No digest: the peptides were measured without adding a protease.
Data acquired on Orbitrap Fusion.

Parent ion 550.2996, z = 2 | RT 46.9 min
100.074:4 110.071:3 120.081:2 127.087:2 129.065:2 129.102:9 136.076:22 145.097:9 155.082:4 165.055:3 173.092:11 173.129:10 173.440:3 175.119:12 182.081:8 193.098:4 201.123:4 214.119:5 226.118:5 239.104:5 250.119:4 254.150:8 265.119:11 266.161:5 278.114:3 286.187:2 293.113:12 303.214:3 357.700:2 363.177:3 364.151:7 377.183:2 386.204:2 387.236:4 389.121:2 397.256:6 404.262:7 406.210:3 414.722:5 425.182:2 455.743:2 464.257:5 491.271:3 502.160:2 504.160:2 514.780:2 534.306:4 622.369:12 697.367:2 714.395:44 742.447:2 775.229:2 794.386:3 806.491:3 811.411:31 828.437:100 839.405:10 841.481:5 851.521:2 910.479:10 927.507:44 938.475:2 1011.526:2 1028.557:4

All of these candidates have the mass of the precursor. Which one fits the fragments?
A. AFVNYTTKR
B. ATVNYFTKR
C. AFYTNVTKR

B
Ion types: b and y; matched: 5 for A, 13 for B and 5 for C.

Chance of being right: 99%
Ion assignments:
120.081 imm. F
136.076 imm. Y
145.097 a2
155.082 b2-H2O
173.092 b2
173.129 int TV-CO
175.119 y1
201.123 int TV
214.119 int VN
250.119 int NY-CO
254.150 b3-H2O
278.114 int NY
286.187 y2-NH3
303.214 y2
357.700 y5++
377.183 int VNY
386.204 b4
387.236 y3-NH3
404.262 y3
406.210 y6-NH3++
414.722 y6++
425.182 int NYF
455.743 y7-NH3++
464.257 y7++
514.780 y8++
534.306 y4-NH3
697.367 y5-NH3
714.395 y5
811.411 y6-NH3
828.437 y6
910.479 y7-NH3
927.507 y7
1011.526 y8-NH3
1028.557 y8